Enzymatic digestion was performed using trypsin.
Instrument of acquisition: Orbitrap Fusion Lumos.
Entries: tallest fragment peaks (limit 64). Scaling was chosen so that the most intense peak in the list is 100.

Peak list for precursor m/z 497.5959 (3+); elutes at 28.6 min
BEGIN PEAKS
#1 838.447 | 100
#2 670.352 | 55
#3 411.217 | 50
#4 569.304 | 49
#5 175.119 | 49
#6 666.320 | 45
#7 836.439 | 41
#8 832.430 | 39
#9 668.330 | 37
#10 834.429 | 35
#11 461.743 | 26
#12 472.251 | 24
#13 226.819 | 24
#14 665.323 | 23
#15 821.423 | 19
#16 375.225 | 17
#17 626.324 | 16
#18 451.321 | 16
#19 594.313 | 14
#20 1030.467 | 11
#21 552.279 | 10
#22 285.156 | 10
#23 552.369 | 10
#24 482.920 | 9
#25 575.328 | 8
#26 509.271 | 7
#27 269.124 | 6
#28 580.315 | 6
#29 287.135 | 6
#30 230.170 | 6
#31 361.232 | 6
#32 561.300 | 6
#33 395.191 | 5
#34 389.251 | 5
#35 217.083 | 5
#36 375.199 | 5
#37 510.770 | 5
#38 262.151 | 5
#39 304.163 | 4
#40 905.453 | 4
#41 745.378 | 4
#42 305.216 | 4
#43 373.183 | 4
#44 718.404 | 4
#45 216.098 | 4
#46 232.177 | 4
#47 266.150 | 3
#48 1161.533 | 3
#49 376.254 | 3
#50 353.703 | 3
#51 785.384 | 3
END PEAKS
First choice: (tmtpro)-RMNDTPPAER - confident, 99%
Modified residues: a TMTpro tag on the N-terminus
Chemical formula: C55[13C]7H104N18[15N]2O20S
Mass error: +1.8 ppm
Backbone bonds with an ion: 8 of 9
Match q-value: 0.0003
Order not shown by the fragments: M2-N3
Fragment assignments:
BEGIN PEAKS
#1 838.447 | 100 ?
#2 670.352 | 55 y6
#3 411.217 | 50 b4++
#4 569.304 | 49 y5
#5 175.119 | 49 y1
#6 666.320 | 45 ?
#7 836.439 | 41 ?
#8 832.430 | 39 ?
#9 668.330 | 37 ?
#10 834.429 | 35 ?
#11 461.743 | 26 b5++
#12 472.251 | 24 y4
#13 226.819 | 24 ?
#14 665.323 | 23 ?
#15 821.423 | 19 b4
#16 375.225 | 17 ?
#17 626.324 | 16 ?
#18 451.321 | 16 ?
#19 594.313 | 14 b8++
#20 1030.467 | 11 y9
#21 552.279 | 10 y5-NH3
#22 285.156 | 10 y5++
#23 552.369 | 10 ?
#24 482.920 | 9 ?
#25 575.328 | 8 b2-NH3
#26 509.271 | 7 ?
#27 269.124 | 6 ?
#28 580.315 | 6 ?
#29 287.135 | 6 y2-NH3
#30 230.170 | 6 ?
#31 361.232 | 6 ?
#32 561.300 | 6 ?
#33 395.191 | 5 internal PPAE
#34 389.251 | 5 ?
#35 217.083 | 5 internal DT
#36 375.199 | 5 y3
#37 510.770 | 5 ?
#38 262.151 | 5 ?
#39 304.163 | 4 y2
#40 905.453 | 4 b5-NH3
#41 745.378 | 4 ?
#42 305.216 | 4 cleaved tag
#43 373.183 | 4 ?
#44 718.404 | 4 ?
#45 216.098 | 4 ?
#46 232.177 | 4 ?
#47 266.150 | 3 internal PPA
#48 1161.533 | 3 ?
#49 376.254 | 3 ?
#50 353.703 | 3 b3++
#51 785.384 | 3 y7
END PEAKS